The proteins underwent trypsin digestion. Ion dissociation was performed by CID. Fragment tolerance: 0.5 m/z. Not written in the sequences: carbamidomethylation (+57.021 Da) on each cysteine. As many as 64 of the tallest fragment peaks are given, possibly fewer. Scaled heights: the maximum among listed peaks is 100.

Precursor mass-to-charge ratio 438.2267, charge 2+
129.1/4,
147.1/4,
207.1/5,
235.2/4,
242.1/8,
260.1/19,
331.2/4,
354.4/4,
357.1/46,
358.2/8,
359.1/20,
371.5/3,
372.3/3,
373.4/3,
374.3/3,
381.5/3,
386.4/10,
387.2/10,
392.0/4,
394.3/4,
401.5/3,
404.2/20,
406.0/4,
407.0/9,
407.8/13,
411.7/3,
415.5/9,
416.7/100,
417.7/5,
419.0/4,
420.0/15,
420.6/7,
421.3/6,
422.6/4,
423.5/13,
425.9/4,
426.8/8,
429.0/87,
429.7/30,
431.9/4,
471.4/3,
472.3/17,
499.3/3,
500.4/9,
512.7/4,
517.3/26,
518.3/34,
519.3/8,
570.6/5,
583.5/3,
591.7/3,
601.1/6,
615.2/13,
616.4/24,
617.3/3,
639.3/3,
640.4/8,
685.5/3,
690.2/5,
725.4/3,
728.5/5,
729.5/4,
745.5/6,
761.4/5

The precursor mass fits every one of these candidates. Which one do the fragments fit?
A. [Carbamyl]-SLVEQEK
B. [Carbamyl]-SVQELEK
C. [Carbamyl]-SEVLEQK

The answer is [Carbamyl]-SEVLEQK, option C. Count of matched b and y ions: 6 for A, 7 for B and 11 for C.

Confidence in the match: 90%
Marked peaks: 129.1 [y1-H2O]; 147.1 [y1]; 242.1 [b2-H2O]; 260.1 [b2]; 331.2 [a3]; 359.1 [b3]; 404.2 [y3]; 429.0 [precursor-H2O++]; 472.3 [b4]; 499.3 [y4-H2O]; 517.3 [y4]; 616.4 [y5]; 617.3 [y5 iso1]